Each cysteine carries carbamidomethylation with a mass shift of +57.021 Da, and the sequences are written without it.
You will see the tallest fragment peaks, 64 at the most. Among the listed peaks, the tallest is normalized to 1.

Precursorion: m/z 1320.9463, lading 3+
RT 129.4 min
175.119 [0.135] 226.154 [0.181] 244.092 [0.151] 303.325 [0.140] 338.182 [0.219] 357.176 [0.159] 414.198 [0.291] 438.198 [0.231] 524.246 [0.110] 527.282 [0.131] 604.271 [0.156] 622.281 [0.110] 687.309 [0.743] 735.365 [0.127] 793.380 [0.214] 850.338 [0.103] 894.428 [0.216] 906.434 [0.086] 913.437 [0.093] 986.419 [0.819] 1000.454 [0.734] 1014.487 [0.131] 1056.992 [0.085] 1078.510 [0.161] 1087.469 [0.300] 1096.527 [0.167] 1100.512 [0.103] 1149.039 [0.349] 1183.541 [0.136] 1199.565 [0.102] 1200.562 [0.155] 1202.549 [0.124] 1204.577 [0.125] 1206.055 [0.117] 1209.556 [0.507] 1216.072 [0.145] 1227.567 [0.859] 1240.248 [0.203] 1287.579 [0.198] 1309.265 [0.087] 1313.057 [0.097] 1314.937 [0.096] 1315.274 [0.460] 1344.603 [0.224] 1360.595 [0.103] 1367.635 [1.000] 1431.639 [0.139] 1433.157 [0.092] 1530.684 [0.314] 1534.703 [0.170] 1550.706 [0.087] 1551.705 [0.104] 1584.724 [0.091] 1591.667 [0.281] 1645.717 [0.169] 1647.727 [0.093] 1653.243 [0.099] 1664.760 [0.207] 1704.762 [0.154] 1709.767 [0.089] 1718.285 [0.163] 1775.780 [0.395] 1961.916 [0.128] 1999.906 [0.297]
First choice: NELGIEHTTTMPPENPSLPKEDWGSLTPSDYGEYR - confident
Chemical formula: C173H258N44O61S
Precursor error: +0.3 ppm
Backbone bonds with an ion: 25 of 34
Neutral mass: 3959.817 Da
Residues whose order the peaks leave open: N1-E2, P12-E14, P19-E21, P28-D30, G32-E33
Fragment annotation: y1 = 175.119 | int. PK = 226.154 | b2 = 244.092 | y2 = 338.182 | b3 = 357.176 | b4 = 414.198 | int. PPEN = 438.198 | y4 = 524.246 | b5 = 527.282 | int. PPENPS = 622.281 | y5 = 687.309 | b7 = 793.380 | b8 = 894.428 | y8 = 986.419 | y17++ = 1000.454 | y18++ = 1056.992 | b10-H2O = 1078.510 | y9 = 1087.469 | b10 = 1096.527 | y19++ = 1100.512 | y20++ = 1149.039 | a11 = 1199.565 | y10 = 1200.562 | y21++ = 1206.055 | b11-H2O = 1209.556 | b22++ = 1216.072 | b11 = 1227.567 | y11 = 1287.579 | precursor-H2O+++ = 1314.937 | precursor-NH3+++ = 1315.274 | y12 = 1344.603 | y24++ = 1367.635 | y25++ = 1433.157 | y13 = 1530.684 | b14 = 1550.706 | b14 isotope = 1551.705 | y28++ = 1584.724 | y14 = 1645.717 | b15-NH3 = 1647.727 | y29++ = 1653.243 | b15 = 1664.760 | b18 = 1961.916 | y17 = 1999.906

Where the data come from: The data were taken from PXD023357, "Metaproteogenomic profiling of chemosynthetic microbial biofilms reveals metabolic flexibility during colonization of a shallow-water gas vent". Sample details: organism: microbial mat metagenome (Epsilon- and Gammaproteobacteria); material: filamentous microbial biofilm; setting: shallow-water marine gas vent, about 3 m depth; extract: total protein, Laemmli buffer and urea, in-gel trypsin digest; method: label-free nanoLC-MS/MS, C18, Q Exactive HF, data-dependent acquisition. Digestion enzyme: trypsin.